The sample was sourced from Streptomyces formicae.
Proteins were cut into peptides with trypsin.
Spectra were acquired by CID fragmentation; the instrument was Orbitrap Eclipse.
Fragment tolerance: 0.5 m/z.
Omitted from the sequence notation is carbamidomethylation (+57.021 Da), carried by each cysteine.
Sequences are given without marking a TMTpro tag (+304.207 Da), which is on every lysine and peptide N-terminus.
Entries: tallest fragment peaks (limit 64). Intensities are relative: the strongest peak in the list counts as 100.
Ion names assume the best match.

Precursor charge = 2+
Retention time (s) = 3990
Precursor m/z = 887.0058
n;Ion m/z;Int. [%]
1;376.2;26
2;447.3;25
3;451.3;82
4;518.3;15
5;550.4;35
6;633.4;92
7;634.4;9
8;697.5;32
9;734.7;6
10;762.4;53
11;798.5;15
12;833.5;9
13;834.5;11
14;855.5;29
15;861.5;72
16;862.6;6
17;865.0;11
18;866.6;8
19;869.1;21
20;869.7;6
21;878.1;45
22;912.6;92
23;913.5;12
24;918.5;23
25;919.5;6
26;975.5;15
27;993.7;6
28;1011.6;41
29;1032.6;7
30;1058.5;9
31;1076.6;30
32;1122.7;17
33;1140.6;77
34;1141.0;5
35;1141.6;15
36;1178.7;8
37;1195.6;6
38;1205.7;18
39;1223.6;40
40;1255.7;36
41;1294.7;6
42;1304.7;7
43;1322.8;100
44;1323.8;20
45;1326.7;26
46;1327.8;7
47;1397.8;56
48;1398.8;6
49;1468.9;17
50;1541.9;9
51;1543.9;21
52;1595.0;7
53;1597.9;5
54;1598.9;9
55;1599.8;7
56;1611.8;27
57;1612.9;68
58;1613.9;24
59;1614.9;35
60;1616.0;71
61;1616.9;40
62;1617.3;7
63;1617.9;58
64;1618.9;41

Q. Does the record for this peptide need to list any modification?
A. None to report.

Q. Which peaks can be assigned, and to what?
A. [(376.2, "b1"), (447.3, "b2"), (451.3, "y1"), (518.3, "b3"), (550.4, "y2"), (633.4, "b4"), (634.4, "b4 isotope"), (697.5, "y3"), (762.4, "b5"), (798.5, "y4"), (833.5, "a6"), (855.5, "y5"), (861.5, "b6"), (862.6, "b6 isotope"), (878.1, "p-H2O++"), (912.6, "y6"), (913.5, "y6 isotope"), (918.5, "b7"), (919.5, "b7 isotope"), (975.5, "b8"), (993.7, "y7-H2O"), (1011.6, "y7"), (1058.5, "b9-H2O"), (1076.6, "b9"), (1122.7, "y8-H2O"), (1140.6, "y8"), (1195.6, "a10"), (1205.7, "b10-H2O"), (1223.6, "b10"), (1255.7, "y9"), (1294.7, "a11"), (1304.7, "b11-H2O"), (1322.8, "b11"), (1323.8, "b11 isotope"), (1326.7, "y10"), (1327.8, "y10 isotope"), (1397.8, "y11"), (1398.8, "y11 isotope")]

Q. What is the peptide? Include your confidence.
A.
- AAADEVGGTFVK (confident, 99%)